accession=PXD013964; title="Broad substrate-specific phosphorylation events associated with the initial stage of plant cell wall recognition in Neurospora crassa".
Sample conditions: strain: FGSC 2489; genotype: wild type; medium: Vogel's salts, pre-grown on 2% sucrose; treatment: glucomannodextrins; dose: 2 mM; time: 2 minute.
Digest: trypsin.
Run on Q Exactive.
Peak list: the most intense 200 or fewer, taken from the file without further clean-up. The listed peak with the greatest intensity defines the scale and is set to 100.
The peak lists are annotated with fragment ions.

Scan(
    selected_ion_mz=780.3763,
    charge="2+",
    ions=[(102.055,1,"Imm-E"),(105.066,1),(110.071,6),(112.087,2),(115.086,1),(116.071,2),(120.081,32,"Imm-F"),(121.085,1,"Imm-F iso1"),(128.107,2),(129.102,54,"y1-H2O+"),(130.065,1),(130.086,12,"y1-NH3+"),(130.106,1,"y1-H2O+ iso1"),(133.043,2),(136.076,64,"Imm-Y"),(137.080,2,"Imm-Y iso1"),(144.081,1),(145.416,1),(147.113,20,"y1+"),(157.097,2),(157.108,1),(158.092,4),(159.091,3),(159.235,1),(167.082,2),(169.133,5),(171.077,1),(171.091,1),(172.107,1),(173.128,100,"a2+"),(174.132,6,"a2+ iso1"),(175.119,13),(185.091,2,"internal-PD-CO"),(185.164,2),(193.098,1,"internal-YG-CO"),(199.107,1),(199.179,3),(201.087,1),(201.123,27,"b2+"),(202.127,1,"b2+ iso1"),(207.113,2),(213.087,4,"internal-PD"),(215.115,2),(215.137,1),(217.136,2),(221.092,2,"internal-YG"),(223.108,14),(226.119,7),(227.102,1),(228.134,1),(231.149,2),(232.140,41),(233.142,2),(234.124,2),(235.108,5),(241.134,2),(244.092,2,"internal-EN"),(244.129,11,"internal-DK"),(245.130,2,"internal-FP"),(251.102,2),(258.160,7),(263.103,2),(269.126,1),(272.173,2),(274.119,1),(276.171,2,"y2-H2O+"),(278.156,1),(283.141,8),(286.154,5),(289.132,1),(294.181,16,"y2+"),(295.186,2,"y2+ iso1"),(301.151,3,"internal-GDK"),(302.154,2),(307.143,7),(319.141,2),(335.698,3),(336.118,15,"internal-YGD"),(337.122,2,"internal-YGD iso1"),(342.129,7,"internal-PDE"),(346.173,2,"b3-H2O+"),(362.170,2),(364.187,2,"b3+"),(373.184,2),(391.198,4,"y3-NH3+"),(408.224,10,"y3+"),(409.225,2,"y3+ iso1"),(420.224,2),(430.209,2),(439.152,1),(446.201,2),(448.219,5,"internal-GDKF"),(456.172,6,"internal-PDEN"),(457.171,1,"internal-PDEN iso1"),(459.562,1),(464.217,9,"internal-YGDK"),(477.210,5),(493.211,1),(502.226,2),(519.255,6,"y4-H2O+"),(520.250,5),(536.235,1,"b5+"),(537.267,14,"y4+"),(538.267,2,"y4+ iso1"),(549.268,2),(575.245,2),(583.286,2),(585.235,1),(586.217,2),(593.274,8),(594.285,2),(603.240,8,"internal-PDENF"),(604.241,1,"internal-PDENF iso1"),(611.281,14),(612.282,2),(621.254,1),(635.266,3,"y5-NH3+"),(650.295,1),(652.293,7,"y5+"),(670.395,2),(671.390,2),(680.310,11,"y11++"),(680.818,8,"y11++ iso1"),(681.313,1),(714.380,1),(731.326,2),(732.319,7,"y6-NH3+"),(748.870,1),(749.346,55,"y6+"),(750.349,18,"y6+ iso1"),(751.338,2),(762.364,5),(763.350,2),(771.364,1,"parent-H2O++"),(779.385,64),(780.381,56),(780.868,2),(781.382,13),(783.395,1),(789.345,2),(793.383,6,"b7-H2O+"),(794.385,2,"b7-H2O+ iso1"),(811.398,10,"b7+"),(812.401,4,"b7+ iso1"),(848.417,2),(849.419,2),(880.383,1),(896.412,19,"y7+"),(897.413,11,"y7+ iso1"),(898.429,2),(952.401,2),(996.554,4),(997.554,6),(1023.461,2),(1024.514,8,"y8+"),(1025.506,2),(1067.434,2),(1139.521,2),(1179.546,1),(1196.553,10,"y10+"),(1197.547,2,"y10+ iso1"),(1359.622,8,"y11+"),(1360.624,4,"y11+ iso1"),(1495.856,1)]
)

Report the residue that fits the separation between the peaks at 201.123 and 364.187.
The interval measures 163.064 and matches tyrosine (Y), residue mass 163.063.

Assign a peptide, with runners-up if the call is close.
SIYGDKFPDENFK
Match confidence: 99%

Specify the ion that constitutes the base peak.
Assignment for m/z 173.128: a2+, i.e. the first 2 residues (SI), charge 1+, minus CO.

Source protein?
Peptidyl-prolyl cis-trans isomerase B (cpr2, Q7S7Z6), residues 108 to 120.

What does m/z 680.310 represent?
m/z 680.310, ion y11++, the last 11 residues (YGDKFPDENFK), charge 2+.

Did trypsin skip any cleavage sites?
1 skipped, after K6.